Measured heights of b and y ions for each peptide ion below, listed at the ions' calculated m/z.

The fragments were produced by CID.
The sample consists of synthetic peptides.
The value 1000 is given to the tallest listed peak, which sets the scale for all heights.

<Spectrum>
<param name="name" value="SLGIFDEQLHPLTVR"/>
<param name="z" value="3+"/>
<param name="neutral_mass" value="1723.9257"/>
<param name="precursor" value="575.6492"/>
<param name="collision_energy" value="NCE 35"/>
<moz>175.119 201.123 258.145 274.187 293.190 361.719 371.229 375.235 418.261 482.290 488.319 518.297 546.812 570.788 585.372 604.325 633.324 677.859 722.431 726.380 734.401 762.367 762.912 775.914 819.454 835.515 890.425 963.573 1003.509 1092.616 1140.568 1207.643 1350.705</moz>
<relInt>1 52 54 1 2 9 69 2 6 8 1 13 52 1 17 93 5 803 6 1 38 4 1000 1 1 2 2 1 1 1 1 1 1</relInt>
<label>"y1" "b2" "b3" "y2" "y5++" "y6++" "b4" "y3" "y7++" "y8++" "y4" "b5" "y9++" "b10++" "y5" "y10++" "b6" "y11++" "y6" "b13++" "y12++" "b7" "y13++" "b14++" "y14++" "y7" "b8" "y8" "b9" "y9" "b10" "y10" "b12"</label>
</Spectrum>

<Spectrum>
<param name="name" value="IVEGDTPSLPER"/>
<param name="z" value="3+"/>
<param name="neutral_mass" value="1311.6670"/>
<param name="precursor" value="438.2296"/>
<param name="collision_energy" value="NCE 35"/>
<moz>175.119 201.111 213.160 257.653 301.169 304.162 342.202 349.695 399.224 400.219 401.214 457.733 486.243 514.251 514.298 550.765 600.299 601.330 615.298 698.383 712.351 799.383 799.431 912.467 914.458</moz>
<relInt>29 49 896 5 2 19 118 54 30 53 471 4 63 182 182 1000 80 21 102 27 6 14 14 11 1</relInt>
<label>"y1" "y3++" "b2" "y4++" "y5++" "y2" "b3" "y6++" "b4" "y7++" "y3" "y8++" "y9++" "b5" "y4" "y10++" "y11++" "y5" "b6" "y6" "b7" "b8" "y7" "b9" "y8"</label>
</Spectrum>

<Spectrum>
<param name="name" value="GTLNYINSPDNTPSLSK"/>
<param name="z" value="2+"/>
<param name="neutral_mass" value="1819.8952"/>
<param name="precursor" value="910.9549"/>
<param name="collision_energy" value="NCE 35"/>
<moz>272.160 347.229 386.203 431.219 434.261 479.746 523.262 531.314 549.267 580.283 632.361 636.825 662.351 718.357 746.404 775.378 776.394 831.920 861.431 863.426 882.444 958.484 960.479 1045.516 1075.505 1159.559 1189.548 1272.643 1290.596 1387.649 1435.706 1474.681 1549.749 1587.765 1662.833 1674.797</moz>
<relInt>3 25 26 5 26 3 3 536 106 1 118 10 111 19 102 78 107 73 34 186 7 930 20 614 42 1000 48 550 225 6 114 13 17 65 2 30</relInt>
<label>"b3" "y3" "b4" "y8++" "y4" "y9++" "y10++" "y5" "b5" "y11++" "y6" "y12++" "b6" "y13++" "y7" "y14++" "b7" "y15++" "y8" "b8" "y16++" "y9" "b9" "y10" "b10" "y11" "b11" "y12" "b12" "b13" "y13" "b14" "y14" "b15" "y15" "b16"</label>
</Spectrum>

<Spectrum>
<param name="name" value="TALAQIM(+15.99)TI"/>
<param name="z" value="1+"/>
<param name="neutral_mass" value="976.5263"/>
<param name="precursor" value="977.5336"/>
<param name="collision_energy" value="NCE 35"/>
<moz>286.176 357.213 380.185 485.272 493.269 598.356 621.328 692.365 745.391 805.449 846.439 876.486</moz>
<relInt>25 64 76 238 276 1000 267 410 661 500 919 12</relInt>
<label>"b3" "b4" "y3" "b5" "y4" "b6" "y5" "y6" "b7" "y7" "b8" "y8"</label>
</Spectrum>

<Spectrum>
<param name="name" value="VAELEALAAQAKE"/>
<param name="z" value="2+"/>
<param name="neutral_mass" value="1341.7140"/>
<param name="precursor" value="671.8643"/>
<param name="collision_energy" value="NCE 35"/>
<moz>276.155 300.155 347.193 401.227 413.239 475.251 522.290 542.282 546.288 586.812 598.338 613.319 617.325 622.330 726.403 730.409 797.440 801.446 868.477 930.489 996.536 1043.573 1067.573 1172.616 1195.668 1243.653</moz>
<relInt>176 79 181 2 93 348 3 197 745 28 961 300 655 9 1000 270 718 333 687 292 343 119 866 71 227 11</relInt>
<label>"y2" "b3" "y3" "y8++" "b4" "y4" "y10++" "b5" "y5" "y11++" "b12++" "b6" "y6" "y12++" "b7" "y7" "b8" "y8" "b9" "y9" "b10" "y10" "b11" "y11" "b12" "y12"</label>
</Spectrum>

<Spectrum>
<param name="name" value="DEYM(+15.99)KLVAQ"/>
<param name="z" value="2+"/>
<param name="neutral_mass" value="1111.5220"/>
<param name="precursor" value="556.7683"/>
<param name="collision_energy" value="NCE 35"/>
<moz>218.114 245.077 317.182 342.139 353.202 408.140 430.266 434.733 448.215 483.734 499.255 558.361 683.271 705.396 796.355 868.460 895.423 966.460 997.502</moz>
<relInt>388 119 79 11 7 67 53 536 20 75 156 5 58 169 156 196 1000 570 3</relInt>
<label>"y2" "b2" "y3" "b5++" "y6++" "b3" "y4" "y7++" "b7++" "b8++" "y8++" "y5" "b5" "y6" "b6" "y7" "b7" "b8" "y8"</label>
</Spectrum>